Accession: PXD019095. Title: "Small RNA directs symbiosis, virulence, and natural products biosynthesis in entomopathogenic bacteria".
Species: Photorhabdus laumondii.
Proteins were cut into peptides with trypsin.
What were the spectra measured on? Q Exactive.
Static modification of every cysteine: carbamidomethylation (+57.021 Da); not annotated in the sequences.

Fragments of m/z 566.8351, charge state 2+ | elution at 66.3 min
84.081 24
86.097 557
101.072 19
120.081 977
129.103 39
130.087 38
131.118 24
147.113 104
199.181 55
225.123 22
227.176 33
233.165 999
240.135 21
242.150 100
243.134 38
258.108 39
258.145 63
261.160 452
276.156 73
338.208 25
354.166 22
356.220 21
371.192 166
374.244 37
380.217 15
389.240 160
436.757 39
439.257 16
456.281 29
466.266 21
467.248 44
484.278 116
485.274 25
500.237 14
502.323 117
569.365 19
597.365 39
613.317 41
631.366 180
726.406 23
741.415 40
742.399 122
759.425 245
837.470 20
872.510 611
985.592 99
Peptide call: FLLQEILEK
Estimated probability: 99%
PTMs: none | Precursor mass error: +1.5 ppm | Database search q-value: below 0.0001 | Protein match: Lipoprotein (GPY51_11055, A0A6L9JKN6) | Observed mass: 1131.656 Da
Peak assignments: 233.165 -> a2; 120.081 -> F immonium; 872.510 -> y7; 86.097 -> L/I immonium; 261.160 -> b2; 759.425 -> y6; 371.192 -> internal-LQE; 389.240 -> y3; 742.399 -> y6-17; 502.323 -> y4; 484.278 -> internal-LLQE; 147.113 -> y1; 242.150 -> internal-LQ; 985.592 -> y8; 276.156 -> y2; 258.145 -> y2-18; 199.181 -> internal-LL-28; 741.415 -> y6-18; 436.757 -> y7^2; 258.108 -> internal-QE; 129.103 -> y1-18; 243.134 -> internal-EI; 130.087 -> y1-17; 374.244 -> b3; 227.176 -> internal-LL; 485.274 -> b4-17; 338.208 -> internal-EIL-18; 84.081 -> K-17 immonium; 225.123 -> internal-EI-18; 356.220 -> internal-EIL; 101.072 -> Q immonium; 380.217 -> y6^2